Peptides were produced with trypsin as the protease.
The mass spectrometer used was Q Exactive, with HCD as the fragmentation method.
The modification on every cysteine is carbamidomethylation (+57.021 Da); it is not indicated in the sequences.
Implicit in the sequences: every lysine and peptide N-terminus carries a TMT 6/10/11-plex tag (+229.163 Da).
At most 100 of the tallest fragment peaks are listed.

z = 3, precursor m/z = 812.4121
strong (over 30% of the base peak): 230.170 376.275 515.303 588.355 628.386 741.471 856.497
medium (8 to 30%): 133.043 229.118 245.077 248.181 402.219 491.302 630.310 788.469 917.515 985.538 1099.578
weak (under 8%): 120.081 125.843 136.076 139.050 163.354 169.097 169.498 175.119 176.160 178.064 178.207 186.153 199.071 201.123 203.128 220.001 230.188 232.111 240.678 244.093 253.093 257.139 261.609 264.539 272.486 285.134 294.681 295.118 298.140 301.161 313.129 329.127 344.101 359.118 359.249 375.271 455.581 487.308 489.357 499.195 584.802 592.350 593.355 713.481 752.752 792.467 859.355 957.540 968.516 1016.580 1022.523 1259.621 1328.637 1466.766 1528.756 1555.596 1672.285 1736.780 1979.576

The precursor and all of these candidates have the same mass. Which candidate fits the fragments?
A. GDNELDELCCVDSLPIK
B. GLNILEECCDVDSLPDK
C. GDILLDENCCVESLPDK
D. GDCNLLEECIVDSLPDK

Candidate C, GDILLDENCCVESLPDK. b and y ions matched to peaks: 3 for A, 5 for B, 15 for C and 6 for D.

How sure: confident, 99%
Peak labels: [(133.04, "imm. C(cam)"), (201.12, "SL internal"), (229.12, "DI internal"), (230.17, "tag ion"), (244.09, "EN internal"), (245.08, "DE internal"), (294.68, "y3^2+"), (359.12, "DEN internal"), (359.25, "y1-NH3"), (376.28, "y1"), (402.22, "b2"), (487.31, "a3"), (491.30, "y2"), (515.30, "b3"), (588.36, "y3"), (628.39, "b4"), (741.47, "b5"), (788.47, "y5"), (856.50, "b6"), (917.52, "y6"), (957.54, "a7"), (985.54, "b7"), (1016.58, "y7"), (1099.58, "b8"), (1259.62, "b9")]